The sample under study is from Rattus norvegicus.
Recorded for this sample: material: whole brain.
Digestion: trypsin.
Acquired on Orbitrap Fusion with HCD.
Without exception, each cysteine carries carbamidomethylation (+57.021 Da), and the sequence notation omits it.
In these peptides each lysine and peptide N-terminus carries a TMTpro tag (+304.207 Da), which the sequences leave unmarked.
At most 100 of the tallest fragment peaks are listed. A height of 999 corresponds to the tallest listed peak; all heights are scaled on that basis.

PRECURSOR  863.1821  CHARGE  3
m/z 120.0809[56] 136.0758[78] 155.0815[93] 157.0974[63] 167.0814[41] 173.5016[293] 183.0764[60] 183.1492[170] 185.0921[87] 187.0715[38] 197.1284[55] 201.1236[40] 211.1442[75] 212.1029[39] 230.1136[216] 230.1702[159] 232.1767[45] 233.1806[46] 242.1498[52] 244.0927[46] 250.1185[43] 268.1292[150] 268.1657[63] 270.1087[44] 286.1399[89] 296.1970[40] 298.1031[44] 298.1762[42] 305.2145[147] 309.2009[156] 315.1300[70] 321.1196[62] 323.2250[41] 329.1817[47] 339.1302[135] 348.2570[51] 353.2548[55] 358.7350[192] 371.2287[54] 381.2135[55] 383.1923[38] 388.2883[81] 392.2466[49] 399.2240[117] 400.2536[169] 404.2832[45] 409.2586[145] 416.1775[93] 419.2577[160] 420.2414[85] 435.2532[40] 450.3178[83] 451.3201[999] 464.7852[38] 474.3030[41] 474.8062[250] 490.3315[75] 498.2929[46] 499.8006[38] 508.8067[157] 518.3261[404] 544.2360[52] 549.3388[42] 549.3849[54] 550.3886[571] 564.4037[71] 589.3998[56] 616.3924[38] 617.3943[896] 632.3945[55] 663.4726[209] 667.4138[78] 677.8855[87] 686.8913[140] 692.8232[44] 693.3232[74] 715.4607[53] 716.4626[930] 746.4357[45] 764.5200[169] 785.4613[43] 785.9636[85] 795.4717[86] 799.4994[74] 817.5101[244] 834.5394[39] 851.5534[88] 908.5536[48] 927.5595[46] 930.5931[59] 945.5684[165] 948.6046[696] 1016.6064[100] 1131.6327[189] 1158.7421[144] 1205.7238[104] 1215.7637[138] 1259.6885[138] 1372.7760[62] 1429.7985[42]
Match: NVVVTQADQLGPLPSTLVK
Chance of being right: 99%
Chemical formula: C104[13C]14H201N25[15N]4O34
Precursor error: +0.1 ppm
Backbone bonds with an ion: 17 of 18
Precursor neutral mass: 2586.524 Da
Order taken from the database: P12-L13
Explained peaks: {"155.0815": "int GP", "157.0974": "int PS-CO", "167.0814": "int PS-H2O", "183.1492": "int PL-CO", "185.0921": "int PS", "187.0715": "int AD", "201.1236": "int VT", "211.1442": "int PL", "212.1029": "int TQ-H2O", "230.1136": "int TQ", "242.1498": "int QL", "244.0927": "int DQ", "268.1292": "int PST-H2O", "268.1657": "int LGP", "286.1399": "int PST", "298.1762": "int LPS", "305.2145": "intact tag", "315.1300": "int QAD", "329.1817": "int VTQ", "399.2240": "int LPST", "416.1775": "int TQAD", "419.2577": "b1", "451.3201": "y1", "474.8062": "y6²⁺", "490.3315": "a2", "498.2929": "int PSTLV", "518.3261": "b2", "550.3886": "y2", "589.3998": "a3", "617.3943": "b3", "663.4726": "y3", "716.4626": "b4", "764.5200": "y4", "799.4994": "b5-H2O", "817.5101": "b5", "851.5534": "y5", "927.5595": "b6-H2O", "930.5931": "y6-H2O", "945.5684": "b6", "948.6046": "y6", "1016.6064": "b7", "1131.6327": "b8", "1158.7421": "y8", "1215.7637": "y9", "1259.6885": "b9", "1372.7760": "b10", "1429.7985": "b11"}